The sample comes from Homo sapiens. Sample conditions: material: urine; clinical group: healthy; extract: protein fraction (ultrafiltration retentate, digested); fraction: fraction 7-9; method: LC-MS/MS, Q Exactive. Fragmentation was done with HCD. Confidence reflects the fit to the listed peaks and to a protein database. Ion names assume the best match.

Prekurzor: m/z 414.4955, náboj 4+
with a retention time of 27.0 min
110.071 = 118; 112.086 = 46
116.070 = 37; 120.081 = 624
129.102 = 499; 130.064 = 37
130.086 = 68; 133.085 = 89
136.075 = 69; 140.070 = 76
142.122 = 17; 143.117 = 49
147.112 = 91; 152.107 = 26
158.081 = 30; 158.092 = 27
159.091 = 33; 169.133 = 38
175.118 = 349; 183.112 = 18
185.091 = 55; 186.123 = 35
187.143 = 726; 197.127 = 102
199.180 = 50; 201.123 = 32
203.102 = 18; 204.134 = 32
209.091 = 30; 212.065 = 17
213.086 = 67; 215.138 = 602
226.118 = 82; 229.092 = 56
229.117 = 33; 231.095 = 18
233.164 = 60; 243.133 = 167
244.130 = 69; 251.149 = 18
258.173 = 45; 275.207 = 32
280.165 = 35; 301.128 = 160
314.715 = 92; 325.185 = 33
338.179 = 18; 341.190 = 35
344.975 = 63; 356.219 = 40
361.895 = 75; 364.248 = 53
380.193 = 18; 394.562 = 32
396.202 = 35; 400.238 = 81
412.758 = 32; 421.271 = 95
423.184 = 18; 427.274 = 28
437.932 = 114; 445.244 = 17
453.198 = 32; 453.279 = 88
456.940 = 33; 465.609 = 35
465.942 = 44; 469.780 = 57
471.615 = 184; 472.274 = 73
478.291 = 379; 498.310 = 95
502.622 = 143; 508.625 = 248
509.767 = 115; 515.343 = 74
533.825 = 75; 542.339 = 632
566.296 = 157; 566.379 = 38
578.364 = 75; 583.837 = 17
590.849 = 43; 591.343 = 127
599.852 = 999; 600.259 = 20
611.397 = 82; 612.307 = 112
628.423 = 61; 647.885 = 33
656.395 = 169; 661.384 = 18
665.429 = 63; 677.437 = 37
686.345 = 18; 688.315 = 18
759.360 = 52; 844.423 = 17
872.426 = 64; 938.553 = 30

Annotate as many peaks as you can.
175.118 y1+ +R, 515.343 y4+ +AIR, 258.173 y4++, 628.423 y5+ +L, 314.715 y5++, 364.248 y6++ +V, 421.271 y7++ +N, 478.291 y8++ +N, 542.339 y9++ +K, 361.895 y9+++, 599.852 y10++ +D, 400.238 y10+++, 656.395 y11++ +L, 437.932 y11+++, 471.615 y12+++ +T, 243.133 b2+ +LE, 158.092 y1-NH3+, 427.274 y3-NH3+, 498.310 y4-NH3+, 611.397 y5-NH3+, 412.758 y7-NH3++, 938.553 y8-NH3+, 469.780 y8-NH3++, 533.825 y9-NH3++, 590.849 y10-H2O++, 591.343 y10-NH3++, 647.885 y11-NH3++, 215.138 a2+, 201.123 LD-CO internal, 203.102 ET-CO internal, 213.086 ET-H2O internal, 229.092 NN internal, 229.117 LD internal, 231.095 ET internal, 244.130 DK internal, 112.086 Imm-R-NH3

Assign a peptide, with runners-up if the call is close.
LETLDKNNVLAIRR
How sure: confident, 99%
Other contenders: none close

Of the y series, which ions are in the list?
y1, y4, y5, y6, y7, y8, y9, y10, y11 and y12.

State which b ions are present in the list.
b2.

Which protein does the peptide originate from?
Olfactomedin-4 (OLFM4, Q6UX06), residues 201 to 214.